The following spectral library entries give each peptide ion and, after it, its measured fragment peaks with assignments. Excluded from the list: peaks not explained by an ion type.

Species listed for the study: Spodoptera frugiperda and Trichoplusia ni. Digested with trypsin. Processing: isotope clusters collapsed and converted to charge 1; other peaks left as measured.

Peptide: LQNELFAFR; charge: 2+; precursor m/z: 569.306
175.119		45 y1
214.155		17 a2
225.123		74 b2-17
226.083		24 int. NE-18
242.150		143 b2
243.110		12 int. QN
244.093		27 int. NE
305.160		14 y2-17
322.187		35 y2
339.166		14 b3-17
356.193		21 b3
357.177		33 int. NEL
372.149		12 int. QNE
376.197		11 y3-17
393.225		91 y3
468.208		25 b4-17
485.234		18 b4
540.294		200 y4
653.378		197 y5
764.408		15 y6-18
782.421		152 y6
878.460		13 y7-18
879.437		79 y7-17
896.463		999 y7
1006.509		118 y8-18
1007.496		198 y8-17
1024.520		80 y8
Match confidence: 0.99

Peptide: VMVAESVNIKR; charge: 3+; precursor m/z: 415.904
143.118		161 int. VA-28
171.113		227 int. VA
173.093		130 int. AE-28
175.119		239 y1
201.088		136 int. AE
203.121		776 a2
231.115		198 b2
303.213		39 y2
358.726		148 y6^2
423.245		48 y7^2
508.298		37 y9^2
530.343		307 y4
629.404		138 y5
716.441		677 y6
827.475		202 y7-18
845.484		514 y7
916.522		999 y8
Match confidence: 0.99

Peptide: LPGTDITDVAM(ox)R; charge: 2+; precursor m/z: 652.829
183.149		96 a2
211.145		118 b2
256.130		78 int. PGT
371.156		186 int. PGTD
484.240		100 b5
492.261		91 y4
607.295		110 y5
644.333		171 y6-64
708.336		311 y6
757.422		121 y7-64
821.413		146 y7
872.447		89 y8-64
936.449		120 y8
1030.520		476 y10-64
1037.487		91 y9
1094.514		445 y10
1127.572		519 y11-64
1173.563		310 y11-18
1191.570		999 y11
1304.652		572 parent
Match confidence: 0.99